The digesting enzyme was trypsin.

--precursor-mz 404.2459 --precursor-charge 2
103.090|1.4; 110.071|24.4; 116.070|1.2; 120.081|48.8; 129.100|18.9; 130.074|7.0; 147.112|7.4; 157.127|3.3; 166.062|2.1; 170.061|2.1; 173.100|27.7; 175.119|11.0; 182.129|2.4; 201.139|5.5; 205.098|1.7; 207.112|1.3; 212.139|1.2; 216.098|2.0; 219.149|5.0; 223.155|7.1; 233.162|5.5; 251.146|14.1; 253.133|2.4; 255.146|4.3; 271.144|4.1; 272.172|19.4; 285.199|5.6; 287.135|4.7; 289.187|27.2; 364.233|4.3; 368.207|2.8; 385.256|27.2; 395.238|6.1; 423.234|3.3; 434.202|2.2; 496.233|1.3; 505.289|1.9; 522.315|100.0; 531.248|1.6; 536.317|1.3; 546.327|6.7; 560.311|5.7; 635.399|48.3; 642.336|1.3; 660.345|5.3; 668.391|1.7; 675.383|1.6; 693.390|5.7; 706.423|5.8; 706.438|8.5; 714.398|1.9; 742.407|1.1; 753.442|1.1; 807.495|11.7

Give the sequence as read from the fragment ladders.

Taking the precursor at m/z 404.2459 with its charge of 2+, we get a neutral mass of 806.477 Da.

y ladder as read from the C-terminus, with water plus a proton (19.018) as the base:
y1 175.119: +156.101 = R
y2 272.172: +97.053 = P
y3 385.256: +113.084 = L/I
y4 522.315: +137.059 = H
y5 635.399: +113.084 = L/I
y6 706.438: +71.039 = A
Intact peptide (MH+) less the final y ion: 101.05 = T

b ladder (N-terminus first), start = proton (1.007):
b? 423.234: +422.227 = an unassigned stretch
b? 536.317: +113.083 = L/I
Remaining mass between the last b ion and MH+ - H2O: 253.16 = a gap that may be P + R (this step gives no order)

Answer: the peptide is TALHLPR, with calculated mass 806.476 Da. The masses do not tell L from I, so that choice is not read from the ladders.

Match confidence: high, 99%
Peak labels: 110.071 -> immonium H, 175.119 -> y_1, 255.146 -> y_2-NH3, 272.172 -> y_2, 364.233 -> internal-LHL, 385.256 -> y_3, 395.238 -> p-H2O²⁺, 423.234 -> b_4, 505.289 -> y_4-NH3, 522.315 -> y_4, 536.317 -> b_5, 635.399 -> y_5, 706.438 -> y_6